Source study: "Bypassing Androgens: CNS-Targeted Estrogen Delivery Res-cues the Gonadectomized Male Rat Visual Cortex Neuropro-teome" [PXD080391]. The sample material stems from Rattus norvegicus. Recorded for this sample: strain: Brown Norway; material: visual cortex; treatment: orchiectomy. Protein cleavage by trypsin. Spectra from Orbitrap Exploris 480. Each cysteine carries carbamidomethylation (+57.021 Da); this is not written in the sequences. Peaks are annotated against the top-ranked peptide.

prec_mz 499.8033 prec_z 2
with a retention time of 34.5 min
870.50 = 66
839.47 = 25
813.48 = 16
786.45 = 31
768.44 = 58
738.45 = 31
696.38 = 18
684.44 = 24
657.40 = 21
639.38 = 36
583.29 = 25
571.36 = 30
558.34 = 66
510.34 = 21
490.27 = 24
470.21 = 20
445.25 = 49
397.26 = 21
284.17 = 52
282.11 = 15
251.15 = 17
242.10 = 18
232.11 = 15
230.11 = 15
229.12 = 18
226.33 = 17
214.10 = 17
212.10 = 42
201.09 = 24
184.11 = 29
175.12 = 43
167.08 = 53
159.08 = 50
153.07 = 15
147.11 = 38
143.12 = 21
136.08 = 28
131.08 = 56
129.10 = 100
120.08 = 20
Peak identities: 175.12 = y1, 571.36 = y5, 684.44 = y6, 813.48 = y7, 870.50 = y8
Best match: KGELSIVPR [90%]
Elemental formula: C44H79N13O13 | Bond coverage: 5 of 8 | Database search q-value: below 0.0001 | Neutral mass: 997.592 Da | Residues the ladder does not order: S5-P8
Apparently also in the isolation window: QMVEILHK [z=2] - 147.11 = y1, 284.17 = y2, 397.26 = y3, 510.34 = y4, 639.38 = y5, 738.45 = y6